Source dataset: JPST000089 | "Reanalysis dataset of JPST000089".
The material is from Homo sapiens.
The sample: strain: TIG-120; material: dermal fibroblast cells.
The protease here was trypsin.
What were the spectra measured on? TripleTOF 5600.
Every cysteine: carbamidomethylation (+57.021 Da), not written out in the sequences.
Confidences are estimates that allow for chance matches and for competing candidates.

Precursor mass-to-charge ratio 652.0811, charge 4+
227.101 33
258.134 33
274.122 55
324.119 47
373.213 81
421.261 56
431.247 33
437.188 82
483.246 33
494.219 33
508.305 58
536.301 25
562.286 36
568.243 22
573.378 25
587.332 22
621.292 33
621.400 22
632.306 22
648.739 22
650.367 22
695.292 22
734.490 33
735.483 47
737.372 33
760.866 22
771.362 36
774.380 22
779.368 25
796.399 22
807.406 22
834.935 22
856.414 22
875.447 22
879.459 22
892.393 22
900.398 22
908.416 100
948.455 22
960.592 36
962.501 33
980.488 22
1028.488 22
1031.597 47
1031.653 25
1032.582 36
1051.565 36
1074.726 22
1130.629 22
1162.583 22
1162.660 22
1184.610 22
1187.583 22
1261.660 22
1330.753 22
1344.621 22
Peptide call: SILGHILPEAMVCYLENYEPEK
Chance of being right: 0.90
Could also be: -
Elemental formula: C117H181N27O36S2; Theoretical neutral mass: 2604.2604 Da; Error: +13.4 ppm; Share of listed intensity explained: 37%; Bond coverage: 11 of 21; Protein: DnaJ homolog subfamily C member 13 (DNAJC13, O75165)
Fragment assignments:
373.213 → y3
421.261 → int ILGH
437.188 → int CYL
508.305 → b5
621.400 → b6
734.490 → b7
779.368 → y6
908.416 → y7
960.592 → b9
962.501 → b17-NH3(2+)
1031.597 → b10
1162.660 → b11
1184.610 → y9
1261.660 → b12
1344.621 → y10